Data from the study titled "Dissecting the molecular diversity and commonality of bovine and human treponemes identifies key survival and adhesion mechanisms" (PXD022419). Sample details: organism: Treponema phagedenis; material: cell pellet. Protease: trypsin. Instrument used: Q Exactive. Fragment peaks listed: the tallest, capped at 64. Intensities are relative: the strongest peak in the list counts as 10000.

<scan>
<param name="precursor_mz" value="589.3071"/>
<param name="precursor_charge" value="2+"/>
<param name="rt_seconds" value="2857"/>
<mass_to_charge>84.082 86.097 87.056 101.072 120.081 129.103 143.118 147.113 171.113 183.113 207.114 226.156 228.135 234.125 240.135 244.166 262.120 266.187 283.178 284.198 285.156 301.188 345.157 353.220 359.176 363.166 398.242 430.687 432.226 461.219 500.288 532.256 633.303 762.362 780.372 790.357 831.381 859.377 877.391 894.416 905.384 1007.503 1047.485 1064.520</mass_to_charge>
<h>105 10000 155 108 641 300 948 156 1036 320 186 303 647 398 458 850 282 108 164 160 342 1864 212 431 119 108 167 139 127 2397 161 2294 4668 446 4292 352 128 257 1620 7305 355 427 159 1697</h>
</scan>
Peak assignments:
mz,ion
84.082,Imm-K-NH3
86.097,Imm-L/I
87.056,Imm-N
120.081,Imm-F
129.103,y(1)-H2O
143.118,a(2)
147.113,y(1)
171.113,b(2)
226.156,y(2)-H2O
228.135,internal IN
234.125,internal NF-CO
244.166,y(2)
262.120,internal NF
266.187,b(3)-H2O
283.178,y(3)-H2O
284.198,b(3)
285.156,internal GIN
301.188,y(3)
345.157,internal NFT-H2O
363.166,internal NFT
398.242,b(4)
432.226,internal GINF
461.219,y(4)
532.256,y(5)
633.303,y(6)
762.362,y(7)-H2O
780.372,y(7)
877.391,y(8)-NH3
894.416,y(8)
1007.503,y(9)
1064.520,y(10)
Proposed peptide: LGINFTAC(+57.02)GPK, 99%
Modifications: carbamidomethylation on C8; Theoretical neutral mass: 1176.5961 Da; Bond coverage: 10 of 10; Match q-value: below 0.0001; Source protein: Ornithine carbamoyltransferase (argI, A0A0B7GUI7)